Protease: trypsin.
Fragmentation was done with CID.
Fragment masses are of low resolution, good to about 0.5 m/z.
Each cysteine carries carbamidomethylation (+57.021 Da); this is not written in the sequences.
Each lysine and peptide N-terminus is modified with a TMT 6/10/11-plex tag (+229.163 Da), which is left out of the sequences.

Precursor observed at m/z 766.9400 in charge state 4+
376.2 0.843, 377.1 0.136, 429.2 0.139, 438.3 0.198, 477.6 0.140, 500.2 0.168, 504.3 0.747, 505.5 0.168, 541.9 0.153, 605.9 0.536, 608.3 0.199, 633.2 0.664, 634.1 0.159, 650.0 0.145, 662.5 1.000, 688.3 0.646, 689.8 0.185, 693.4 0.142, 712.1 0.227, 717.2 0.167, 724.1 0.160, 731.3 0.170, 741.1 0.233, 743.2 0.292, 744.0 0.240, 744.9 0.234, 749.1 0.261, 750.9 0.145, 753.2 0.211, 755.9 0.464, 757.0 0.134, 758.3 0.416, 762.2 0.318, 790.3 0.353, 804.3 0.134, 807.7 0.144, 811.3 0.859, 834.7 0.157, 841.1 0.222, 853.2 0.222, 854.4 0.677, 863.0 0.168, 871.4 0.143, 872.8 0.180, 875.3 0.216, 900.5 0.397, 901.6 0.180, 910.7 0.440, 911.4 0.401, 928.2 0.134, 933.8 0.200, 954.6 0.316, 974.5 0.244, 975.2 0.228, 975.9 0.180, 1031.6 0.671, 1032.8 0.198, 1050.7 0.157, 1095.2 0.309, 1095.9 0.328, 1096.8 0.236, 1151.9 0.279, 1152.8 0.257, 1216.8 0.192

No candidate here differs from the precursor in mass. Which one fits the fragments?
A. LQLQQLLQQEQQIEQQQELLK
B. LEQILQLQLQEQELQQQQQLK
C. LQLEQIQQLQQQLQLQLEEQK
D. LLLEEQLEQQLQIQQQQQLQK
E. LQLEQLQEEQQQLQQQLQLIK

C fits best. How many b and y ions does each candidate match? 5 for A, 3 for B, 12 for C, 2 for D and 4 for E.

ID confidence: secure
Peak annotations:
  376.2 y1
  504.3 y2
  854.4 b12^2
  1031.6 b15^2
  633.2 y3
  790.3 b11^2
  1095.9 b16^2
  762.2 y4
  954.6 b6
  975.2 b14^2
  875.3 y5
  438.3 y5^2
  1216.8 b18^2
  634.1 y3 13C
  807.7 y11^2
  871.4 y12^2
  377.1 y1 13C
  928.2 y13^2